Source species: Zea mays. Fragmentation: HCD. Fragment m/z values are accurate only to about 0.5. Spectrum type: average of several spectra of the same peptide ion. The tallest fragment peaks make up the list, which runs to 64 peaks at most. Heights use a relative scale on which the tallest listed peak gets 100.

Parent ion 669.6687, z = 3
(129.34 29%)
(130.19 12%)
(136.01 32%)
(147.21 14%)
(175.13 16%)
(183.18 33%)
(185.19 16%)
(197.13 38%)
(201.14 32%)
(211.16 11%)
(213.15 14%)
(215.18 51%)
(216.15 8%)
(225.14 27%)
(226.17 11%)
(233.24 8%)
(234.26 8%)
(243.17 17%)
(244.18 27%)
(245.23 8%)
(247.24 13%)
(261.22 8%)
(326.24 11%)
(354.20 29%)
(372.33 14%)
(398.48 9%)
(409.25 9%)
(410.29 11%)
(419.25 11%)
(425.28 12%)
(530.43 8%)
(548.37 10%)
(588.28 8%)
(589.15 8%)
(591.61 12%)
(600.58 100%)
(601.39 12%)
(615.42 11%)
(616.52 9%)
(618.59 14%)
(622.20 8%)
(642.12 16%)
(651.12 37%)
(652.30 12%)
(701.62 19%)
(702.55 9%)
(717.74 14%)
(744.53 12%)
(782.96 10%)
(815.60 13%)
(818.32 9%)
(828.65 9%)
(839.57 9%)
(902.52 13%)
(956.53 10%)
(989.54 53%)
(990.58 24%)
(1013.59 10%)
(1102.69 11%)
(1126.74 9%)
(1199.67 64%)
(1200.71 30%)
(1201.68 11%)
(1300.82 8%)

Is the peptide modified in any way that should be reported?
No, none to report.

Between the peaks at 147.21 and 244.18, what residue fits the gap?
The residue mass of proline (P) is 97.05, which matches the gap of 96.97.

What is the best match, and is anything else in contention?
ELEAYTTPISSAENEKPK
Estimated confidence: 0.99

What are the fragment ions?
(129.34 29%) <?>
(130.19 12%) <?>
(136.01 32%) <Imm-Y>
(147.21 14%) <y1>
(175.13 16%) <?>
(183.18 33%) <?>
(185.19 16%) <?>
(197.13 38%) <?>
(201.14 32%) <?>
(211.16 11%) <?>
(213.15 14%) <?>
(215.18 51%) <a2>
(216.15 8%) <?>
(225.14 27%) <b2-H2O>
(226.17 11%) <?>
(233.24 8%) <?>
(234.26 8%) <?>
(243.17 17%) <b2>
(244.18 27%) <y2>
(245.23 8%) <?>
(247.24 13%) <?>
(261.22 8%) <?>
(326.24 11%) <?>
(354.20 29%) <?>
(372.33 14%) <y3>
(398.48 9%) <?>
(409.25 9%) <?>
(410.29 11%) <?>
(419.25 11%) <?>
(425.28 12%) <b4-H2O>
(530.43 8%) <?>
(548.37 10%) <?>
(588.28 8%) <?>
(589.15 8%) <?>
(591.61 12%) <?>
(600.58 100%) <y11 2+>
(601.39 12%) <?>
(615.42 11%) <y5>
(616.52 9%) <?>
(618.59 14%) <?>
(622.20 8%) <?>
(642.12 16%) <?>
(651.12 37%) <y12 2+>
(652.30 12%) <?>
(701.62 19%) <y13 2+>
(702.55 9%) <?>
(717.74 14%) <?>
(744.53 12%) <y6>
(782.96 10%) <y14 2+>
(815.60 13%) <y7>
(818.32 9%) <y15 2+ or b15 2+>
(828.65 9%) <?>
(839.57 9%) <?>
(902.52 13%) <y8>
(956.53 10%) <?>
(989.54 53%) <y9>
(990.58 24%) <y9 iso1>
(1013.59 10%) <?>
(1102.69 11%) <y10>
(1126.74 9%) <?>
(1199.67 64%) <y11>
(1200.71 30%) <y11 iso1>
(1201.68 11%) <?>
(1300.82 8%) <y12>

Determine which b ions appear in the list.
b2.

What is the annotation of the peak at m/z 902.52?
The ion y8 gives the peak at m/z 902.52; it corresponds to the last 8 residues (SAENEKPK), charge 1+.